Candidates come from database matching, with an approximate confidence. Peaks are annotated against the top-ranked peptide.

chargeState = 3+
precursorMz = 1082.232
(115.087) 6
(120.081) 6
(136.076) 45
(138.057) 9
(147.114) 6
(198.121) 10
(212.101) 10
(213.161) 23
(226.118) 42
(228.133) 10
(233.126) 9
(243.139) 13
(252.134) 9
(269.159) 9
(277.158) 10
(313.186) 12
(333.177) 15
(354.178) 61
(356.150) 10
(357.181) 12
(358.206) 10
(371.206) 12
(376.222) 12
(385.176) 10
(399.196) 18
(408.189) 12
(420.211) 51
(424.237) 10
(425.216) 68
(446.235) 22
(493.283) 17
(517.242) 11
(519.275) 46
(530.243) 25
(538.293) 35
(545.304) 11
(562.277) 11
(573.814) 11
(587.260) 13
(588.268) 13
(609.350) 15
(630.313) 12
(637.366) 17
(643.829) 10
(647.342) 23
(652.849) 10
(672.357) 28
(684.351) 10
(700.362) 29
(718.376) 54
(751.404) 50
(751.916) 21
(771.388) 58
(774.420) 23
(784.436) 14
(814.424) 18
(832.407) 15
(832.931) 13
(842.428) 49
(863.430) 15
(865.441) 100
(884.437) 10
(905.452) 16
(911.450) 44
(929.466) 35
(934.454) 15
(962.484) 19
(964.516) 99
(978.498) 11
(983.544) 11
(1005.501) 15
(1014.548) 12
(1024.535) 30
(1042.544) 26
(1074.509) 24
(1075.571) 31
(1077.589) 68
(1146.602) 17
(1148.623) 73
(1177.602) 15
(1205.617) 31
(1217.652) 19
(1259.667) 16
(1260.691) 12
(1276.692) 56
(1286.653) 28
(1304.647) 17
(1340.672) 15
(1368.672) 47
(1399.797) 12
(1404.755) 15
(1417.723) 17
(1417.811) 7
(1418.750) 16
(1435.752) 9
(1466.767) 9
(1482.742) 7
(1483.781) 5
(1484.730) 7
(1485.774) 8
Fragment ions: 147.11 (y(1)), 333.18 (y(3)), 420.21 (y(4)), 519.28 (y(5)), 647.34 (y(6)), 718.38 (y(7)), 865.44 (y(8)), 964.52 (y(9)), 1077.59 (y(10)), 1148.62 (y(11)), 1276.69 (y(12)), 1404.76 (y(13)), 751.40 (y(14)++), 832.93 (y(15)++), 213.16 (b(2)), 376.22 (b(3)), 774.42 (b(7)), 905.45 (b(8)), 962.48 (b(9)), 1075.57 (b(10)), 1146.60 (b(11)), 1217.65 (b(12)), 1304.65 (b(13)), 630.31 (y(6)-NH3), 700.36 (y(7)-H2O), 1259.67 (y(12)-NH3), 1483.78 (y(14)-H2O), 1005.50 (y(18)-H2O++), 358.21 (b(3)-H2O), 609.35 (b(6)-H2O), 1286.65 (b(13)-H2O), 226.12 (internal-PQ), 228.13 (internal-QV), 252.13 (internal-PPG), 313.19 (internal-QAI), 354.18 (internal-PQQ), 425.22 (internal-PQQA), 517.24 (internal-YPQQ), 530.24 (internal-PPGFM), 637.37 (internal-PQQAIV), 120.08 (imm F), 136.08 (imm Y)
Best hit: LVYPPGFMGLAASLYYPQQAIVFAQVSGEK (prob. 99%)
Mods: none; Calculated monoisotopic mass: 3243.6678 Da; Intensity explained: 57%; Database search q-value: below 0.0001; Protein match: MICOS complex subunit (APOO, A0A8D1MC70); Residues: 136-165; Measured neutral mass: 3243.674 Da

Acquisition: The analysed material came from Sus scrofa domesticus. Digestion enzyme: trypsin. The spectra were recorded on TripleTOF 5600.